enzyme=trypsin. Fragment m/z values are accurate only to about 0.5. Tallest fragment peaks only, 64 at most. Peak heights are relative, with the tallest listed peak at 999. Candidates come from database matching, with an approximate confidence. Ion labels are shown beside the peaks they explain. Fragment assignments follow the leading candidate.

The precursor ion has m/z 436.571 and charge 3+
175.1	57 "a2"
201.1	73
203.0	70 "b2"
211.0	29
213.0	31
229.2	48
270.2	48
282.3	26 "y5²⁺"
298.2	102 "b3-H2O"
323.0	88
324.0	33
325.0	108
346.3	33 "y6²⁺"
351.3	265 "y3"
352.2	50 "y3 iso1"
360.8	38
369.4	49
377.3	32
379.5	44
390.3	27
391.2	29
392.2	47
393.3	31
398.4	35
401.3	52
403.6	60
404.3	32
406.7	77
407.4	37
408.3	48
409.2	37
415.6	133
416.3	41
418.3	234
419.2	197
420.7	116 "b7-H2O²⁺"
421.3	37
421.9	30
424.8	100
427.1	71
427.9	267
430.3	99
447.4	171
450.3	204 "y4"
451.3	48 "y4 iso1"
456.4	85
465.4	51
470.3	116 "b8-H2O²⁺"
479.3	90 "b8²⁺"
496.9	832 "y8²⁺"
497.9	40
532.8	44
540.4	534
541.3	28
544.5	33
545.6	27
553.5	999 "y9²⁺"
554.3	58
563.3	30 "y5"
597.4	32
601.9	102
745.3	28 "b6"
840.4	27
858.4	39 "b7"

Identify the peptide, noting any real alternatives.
{"DSIWDKLVFGK": 0.99}

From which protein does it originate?
Long-chain-fatty-acid--CoA ligase (A0A8W8LNN9), residues 394 to 404; the same sequence is also encoded elsewhere (other genes: 2).

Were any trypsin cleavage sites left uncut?
1 (after K6).